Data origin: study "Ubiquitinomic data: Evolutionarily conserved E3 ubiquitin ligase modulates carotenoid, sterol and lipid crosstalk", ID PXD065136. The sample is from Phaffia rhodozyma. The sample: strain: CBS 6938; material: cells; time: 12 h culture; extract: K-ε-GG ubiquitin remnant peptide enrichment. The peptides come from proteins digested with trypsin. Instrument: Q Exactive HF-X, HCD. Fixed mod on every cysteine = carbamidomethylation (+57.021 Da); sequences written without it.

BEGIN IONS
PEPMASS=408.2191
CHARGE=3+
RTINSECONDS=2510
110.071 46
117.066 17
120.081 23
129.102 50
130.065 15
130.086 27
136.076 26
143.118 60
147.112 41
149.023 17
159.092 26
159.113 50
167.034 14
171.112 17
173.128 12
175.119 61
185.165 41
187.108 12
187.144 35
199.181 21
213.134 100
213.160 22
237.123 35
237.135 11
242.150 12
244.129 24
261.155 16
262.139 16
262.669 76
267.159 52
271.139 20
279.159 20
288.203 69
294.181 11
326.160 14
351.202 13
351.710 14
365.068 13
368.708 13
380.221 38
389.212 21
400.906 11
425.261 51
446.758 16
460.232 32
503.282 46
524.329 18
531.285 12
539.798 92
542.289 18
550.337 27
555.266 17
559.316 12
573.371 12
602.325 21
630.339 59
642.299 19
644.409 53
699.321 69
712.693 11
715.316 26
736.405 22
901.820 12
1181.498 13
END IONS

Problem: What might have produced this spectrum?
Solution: GSWRPDVHIR
Assignment confidence: 99%

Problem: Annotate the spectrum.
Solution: 110.071 imm H | 117.066 a_2 | 159.092 imm W | 175.119 y_1 | 213.134 y_3^2+ | 262.669 y_4^2+ | 288.203 y_2 | 368.708 y_6^2+ | 389.212 y_9^3+ | 425.261 y_3 | 446.758 y_7^2+ | 524.329 y_4 | 531.285 y_8-NH3^2+ | 539.798 y_8^2+ | 555.266 int(WRPD) | 699.321 b_6 | 736.405 y_6